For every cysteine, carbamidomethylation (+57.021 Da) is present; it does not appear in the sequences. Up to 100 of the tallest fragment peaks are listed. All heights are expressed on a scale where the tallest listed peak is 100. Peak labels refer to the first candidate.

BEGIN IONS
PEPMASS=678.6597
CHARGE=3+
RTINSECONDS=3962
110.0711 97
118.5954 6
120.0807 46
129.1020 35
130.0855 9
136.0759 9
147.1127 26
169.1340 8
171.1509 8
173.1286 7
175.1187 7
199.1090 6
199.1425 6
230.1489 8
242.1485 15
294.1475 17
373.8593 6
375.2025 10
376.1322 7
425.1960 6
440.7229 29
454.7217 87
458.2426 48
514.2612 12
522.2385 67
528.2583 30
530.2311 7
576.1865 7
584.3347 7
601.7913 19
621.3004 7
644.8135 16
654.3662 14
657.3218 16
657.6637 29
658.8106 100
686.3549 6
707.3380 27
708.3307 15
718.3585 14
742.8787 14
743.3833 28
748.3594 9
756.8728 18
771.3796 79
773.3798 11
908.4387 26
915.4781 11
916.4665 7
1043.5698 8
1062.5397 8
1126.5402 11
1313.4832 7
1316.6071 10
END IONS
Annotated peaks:
147.1127: y1
294.1475: y2
425.1960: y3
522.2385: y4
621.3004: y5
718.3585: y6
1126.5402: y9
530.2311: b4
771.3796: b7
908.4387: b8
454.7217: b8^2+
528.2583: b9^2+
601.7913: b10^2+
1316.6071: b11
658.8106: b11^2+
707.3380: b12^2+
756.8728: b13^2+
129.1020: y1-H2O
130.0855: y1-NH3
230.1489: y2-CH4SO
458.2426: y4-CH4SO
654.3662: y6-CH4SO
915.4781: y8-CH4SO
1062.5397: y9-CH4SO
748.3594: b13-NH3^2+
743.3833: a7
242.1485: int. AGL
376.1322: int. PMM(+15.99)
110.0711: imm H
120.0807: imm F
Best hit: (-17.03)-QDRFAGLHFFNPVPMM(+15.99)K (95%)
Mods: cyclisation to pyroglutamate on the N-terminus and oxidation on M16; Theoretical neutral mass: 2032.9652 Da; Precursor error: -3.9 ppm; Cleavages seen: 11 of 16; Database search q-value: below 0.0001; Protein match: Hydroxyacyl-coenzyme A dehydrogenase, mitochondrial (Hadh, Q61425); Organism: Mus musculus; Observed mass: 2032.957 Da; Order taken from the database: Q1-F4, A5-L7

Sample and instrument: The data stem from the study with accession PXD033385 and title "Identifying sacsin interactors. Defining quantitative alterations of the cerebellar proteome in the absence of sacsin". The study's record names Homo sapiens and Mus musculus. The protease here was trypsin. Fragmented using HCD.